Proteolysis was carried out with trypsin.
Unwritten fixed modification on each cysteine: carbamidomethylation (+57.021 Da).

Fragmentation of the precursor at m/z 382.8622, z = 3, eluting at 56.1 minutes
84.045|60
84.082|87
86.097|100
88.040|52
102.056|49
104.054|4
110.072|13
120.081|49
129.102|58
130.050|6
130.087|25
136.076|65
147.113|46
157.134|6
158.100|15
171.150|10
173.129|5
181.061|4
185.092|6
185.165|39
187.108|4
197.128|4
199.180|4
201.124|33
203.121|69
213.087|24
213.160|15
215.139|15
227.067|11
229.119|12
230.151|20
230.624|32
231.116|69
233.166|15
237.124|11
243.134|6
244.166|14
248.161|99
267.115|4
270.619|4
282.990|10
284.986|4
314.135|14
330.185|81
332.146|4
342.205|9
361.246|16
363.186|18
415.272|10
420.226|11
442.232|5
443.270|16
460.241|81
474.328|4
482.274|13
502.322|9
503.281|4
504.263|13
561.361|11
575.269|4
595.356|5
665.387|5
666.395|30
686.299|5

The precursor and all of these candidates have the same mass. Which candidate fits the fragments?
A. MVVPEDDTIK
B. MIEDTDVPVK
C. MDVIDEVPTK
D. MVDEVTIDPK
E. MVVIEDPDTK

Candidate E.

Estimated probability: 0.99
Ions assigned:
84.045	imm. E-H2O
84.082	imm. K-NH3
86.097	imm. L/I
88.040	imm. D
102.056	imm. E
104.054	imm. M
129.102	y1-H2O
130.087	y1-NH3
147.113	y1
185.092	int. DP-CO
185.165	int. VI-CO
203.121	a2
213.087	int. DP
213.160	int. VI
215.139	int. IE-CO
230.151	y2-H2O
230.624	y4++
231.116	b2
243.134	int. IE
248.161	y2
314.135	int. PDT
330.185	b3
342.205	int. VIE
363.186	y3
415.272	a4
442.232	y4-H2O
443.270	b4
460.241	y4
575.269	y5
686.299	y6-H2O